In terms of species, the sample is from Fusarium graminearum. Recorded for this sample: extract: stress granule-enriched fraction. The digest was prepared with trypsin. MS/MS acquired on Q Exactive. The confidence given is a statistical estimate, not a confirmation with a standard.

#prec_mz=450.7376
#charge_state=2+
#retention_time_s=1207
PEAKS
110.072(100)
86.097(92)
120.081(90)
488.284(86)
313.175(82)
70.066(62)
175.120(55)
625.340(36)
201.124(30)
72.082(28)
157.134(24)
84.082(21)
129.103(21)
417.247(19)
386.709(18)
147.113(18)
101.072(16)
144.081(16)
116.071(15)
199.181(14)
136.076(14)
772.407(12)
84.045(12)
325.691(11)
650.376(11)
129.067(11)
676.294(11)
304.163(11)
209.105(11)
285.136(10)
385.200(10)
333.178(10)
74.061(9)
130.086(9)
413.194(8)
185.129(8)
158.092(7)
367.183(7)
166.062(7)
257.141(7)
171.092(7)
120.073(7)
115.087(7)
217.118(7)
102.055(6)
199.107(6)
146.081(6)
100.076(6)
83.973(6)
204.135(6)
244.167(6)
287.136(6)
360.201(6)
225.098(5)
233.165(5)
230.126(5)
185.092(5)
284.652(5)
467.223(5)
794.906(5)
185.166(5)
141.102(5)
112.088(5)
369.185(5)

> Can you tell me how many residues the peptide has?
It has 8 residues.

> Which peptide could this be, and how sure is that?
GAFHAIER, 99%

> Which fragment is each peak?
y1 = 175.120, y2 = 304.163, y3 = 417.247, y4 = 488.284, y5 = 625.340, y5++ = 313.175, y6 = 772.407, y6++ = 386.709, b2 = 129.067, b4 = 413.194, y1-NH3 = 158.092, y2-NH3 = 287.136, a2 = 101.072, a4 = 385.200, int AI-CO = 157.134, int AI = 185.129, int HA = 209.105, int FH-CO = 257.141, int FH = 285.136, immonium E-H2O = 84.045, immonium L/I = 86.097, immonium E = 102.055, immonium H = 110.072, immonium R-NH3 = 112.088, immonium F = 120.081

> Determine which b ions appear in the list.
b2 and b4.

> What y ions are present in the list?
y1, y2, y3, y4, y5 and y6.

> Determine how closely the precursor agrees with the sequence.
Against the calculated m/z of 450.7380, the error is -0.8 ppm.

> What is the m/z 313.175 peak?
The annotation at m/z 313.175 is y5++, which stands for the last 5 residues (HAIER), charge 2+.